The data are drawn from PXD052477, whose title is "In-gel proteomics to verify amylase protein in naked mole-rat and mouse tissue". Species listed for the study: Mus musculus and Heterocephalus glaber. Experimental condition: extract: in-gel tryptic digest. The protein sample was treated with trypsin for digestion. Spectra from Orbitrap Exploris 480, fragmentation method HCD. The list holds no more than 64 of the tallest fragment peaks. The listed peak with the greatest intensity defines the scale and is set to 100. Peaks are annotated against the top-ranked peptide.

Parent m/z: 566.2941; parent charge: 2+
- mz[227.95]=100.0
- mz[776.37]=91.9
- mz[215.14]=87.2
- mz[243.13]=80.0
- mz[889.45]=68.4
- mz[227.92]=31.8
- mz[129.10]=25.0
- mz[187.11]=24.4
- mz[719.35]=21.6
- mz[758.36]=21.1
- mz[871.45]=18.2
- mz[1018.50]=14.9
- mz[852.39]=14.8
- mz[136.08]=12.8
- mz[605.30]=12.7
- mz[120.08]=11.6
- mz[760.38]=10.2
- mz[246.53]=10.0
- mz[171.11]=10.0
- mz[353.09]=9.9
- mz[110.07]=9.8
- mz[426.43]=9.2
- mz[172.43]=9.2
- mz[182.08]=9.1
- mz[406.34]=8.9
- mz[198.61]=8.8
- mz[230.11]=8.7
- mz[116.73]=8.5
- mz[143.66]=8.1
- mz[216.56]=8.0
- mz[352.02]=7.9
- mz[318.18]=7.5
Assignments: 318.18 -> y3 | 605.30 -> y5 | 719.35 -> y7 | 776.37 -> y8 | 889.45 -> y9 | 1018.50 -> y10 | 243.13 -> b2 | 129.10 -> y1-H2O | 215.14 -> a2 | 171.11 -> int(LG)
First choice: LELGGGPW(kyn)GNK
Assignment confidence: 85%
Other candidates: none found
Mass error: +1.4 ppm
Explained intensity: 54%
Bond coverage: 6 of 10
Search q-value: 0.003
Measured neutral mass: 1130.574 Da